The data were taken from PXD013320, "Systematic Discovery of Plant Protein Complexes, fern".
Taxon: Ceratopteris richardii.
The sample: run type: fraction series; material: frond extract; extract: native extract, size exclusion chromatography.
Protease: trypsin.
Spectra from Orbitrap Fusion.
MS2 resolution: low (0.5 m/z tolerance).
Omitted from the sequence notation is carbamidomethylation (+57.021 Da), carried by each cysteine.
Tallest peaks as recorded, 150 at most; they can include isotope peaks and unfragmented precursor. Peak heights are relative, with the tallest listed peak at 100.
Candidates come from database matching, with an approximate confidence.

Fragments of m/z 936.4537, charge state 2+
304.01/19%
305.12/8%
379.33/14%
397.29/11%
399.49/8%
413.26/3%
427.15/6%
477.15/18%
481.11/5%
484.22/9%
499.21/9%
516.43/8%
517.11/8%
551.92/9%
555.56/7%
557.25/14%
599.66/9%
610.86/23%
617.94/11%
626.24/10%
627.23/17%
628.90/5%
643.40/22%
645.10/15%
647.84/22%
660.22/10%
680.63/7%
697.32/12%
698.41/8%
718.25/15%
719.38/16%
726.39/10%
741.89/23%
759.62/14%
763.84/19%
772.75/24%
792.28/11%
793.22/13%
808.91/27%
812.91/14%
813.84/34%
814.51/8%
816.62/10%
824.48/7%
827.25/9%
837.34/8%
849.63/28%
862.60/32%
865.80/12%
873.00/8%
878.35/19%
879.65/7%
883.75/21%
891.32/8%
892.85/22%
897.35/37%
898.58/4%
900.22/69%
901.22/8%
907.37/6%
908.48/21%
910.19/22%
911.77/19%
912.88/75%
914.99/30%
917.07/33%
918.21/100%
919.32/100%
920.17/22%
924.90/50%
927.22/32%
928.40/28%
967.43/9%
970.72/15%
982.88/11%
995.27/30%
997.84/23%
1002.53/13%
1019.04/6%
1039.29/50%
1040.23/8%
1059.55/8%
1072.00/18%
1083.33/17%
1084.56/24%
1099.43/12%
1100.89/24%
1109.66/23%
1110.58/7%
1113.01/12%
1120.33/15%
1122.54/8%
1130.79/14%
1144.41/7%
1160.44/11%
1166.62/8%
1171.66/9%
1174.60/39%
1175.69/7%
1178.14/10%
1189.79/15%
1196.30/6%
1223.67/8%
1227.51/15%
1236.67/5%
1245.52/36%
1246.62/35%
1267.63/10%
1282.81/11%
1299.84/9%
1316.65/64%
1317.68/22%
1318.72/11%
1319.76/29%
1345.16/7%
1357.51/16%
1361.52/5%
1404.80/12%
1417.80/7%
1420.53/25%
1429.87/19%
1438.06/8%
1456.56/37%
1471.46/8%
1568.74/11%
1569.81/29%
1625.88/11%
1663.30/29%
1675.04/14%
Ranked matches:
#1 EAEILAAQDDGGGEVLER - almost certain
Calculated mass: 1870.8908 Da | From protein: ABC transporter domain-containing protein (KP509_12G026600, A0A8T2TN27) | Species: Ceratopteris richardii
Annotation:
y2	304.01
y4	516.43
b6	627.23
b7-H2O	680.63
y7	759.62
y8	816.62
precursor-H2O++	927.22
y11	1174.60
y11 isotope	1175.69
b13	1227.51
y12	1245.52
y12 isotope	1246.62
y13	1316.65
y13 isotope	1317.68
y14	1429.87
b16	1568.74